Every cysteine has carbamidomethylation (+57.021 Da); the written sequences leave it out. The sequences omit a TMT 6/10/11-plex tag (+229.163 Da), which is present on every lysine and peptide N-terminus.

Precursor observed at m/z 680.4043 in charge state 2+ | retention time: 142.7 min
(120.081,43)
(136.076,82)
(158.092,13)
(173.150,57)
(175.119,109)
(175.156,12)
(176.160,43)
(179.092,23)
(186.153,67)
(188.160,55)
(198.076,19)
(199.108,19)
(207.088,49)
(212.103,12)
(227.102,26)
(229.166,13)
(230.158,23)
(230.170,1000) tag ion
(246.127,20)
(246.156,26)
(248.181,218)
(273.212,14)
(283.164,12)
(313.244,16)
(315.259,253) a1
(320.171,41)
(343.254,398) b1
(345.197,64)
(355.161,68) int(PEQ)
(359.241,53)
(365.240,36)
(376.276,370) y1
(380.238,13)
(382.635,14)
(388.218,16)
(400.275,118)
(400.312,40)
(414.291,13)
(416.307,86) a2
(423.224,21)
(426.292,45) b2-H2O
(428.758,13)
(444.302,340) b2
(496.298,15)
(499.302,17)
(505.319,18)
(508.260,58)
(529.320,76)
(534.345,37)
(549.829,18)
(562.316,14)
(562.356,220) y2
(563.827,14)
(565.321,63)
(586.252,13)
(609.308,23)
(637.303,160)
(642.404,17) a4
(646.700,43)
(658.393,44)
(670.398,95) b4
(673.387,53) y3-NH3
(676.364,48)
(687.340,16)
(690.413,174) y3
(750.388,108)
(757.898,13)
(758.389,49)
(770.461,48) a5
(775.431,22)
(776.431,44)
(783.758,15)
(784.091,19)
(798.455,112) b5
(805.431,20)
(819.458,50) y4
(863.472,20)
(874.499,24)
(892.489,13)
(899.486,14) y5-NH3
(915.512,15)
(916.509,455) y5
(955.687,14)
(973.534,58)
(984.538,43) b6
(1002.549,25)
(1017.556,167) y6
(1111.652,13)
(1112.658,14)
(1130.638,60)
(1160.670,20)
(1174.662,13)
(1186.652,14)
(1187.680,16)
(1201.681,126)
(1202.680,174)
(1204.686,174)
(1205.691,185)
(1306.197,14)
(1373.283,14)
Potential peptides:
- LTPEQWK [near certain]
Monoisotopic mass: 1358.7964 Da
Precursor error: -1.7 ppm
Intensity explained: 54%
Residues whose order the peaks leave open: none

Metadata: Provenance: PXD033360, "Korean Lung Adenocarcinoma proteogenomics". Sample origin: Homo sapiens. Sample details: material: lung tissue; clinical group: never-smoker lung adenocarcinoma without EGFR or ALK alteration; extract: tryptic peptides, high-pH reversed-phase fraction, global proteome; fraction: 14. The digestion used trypsin. How were the spectra acquired? On Q Exactive, using HCD.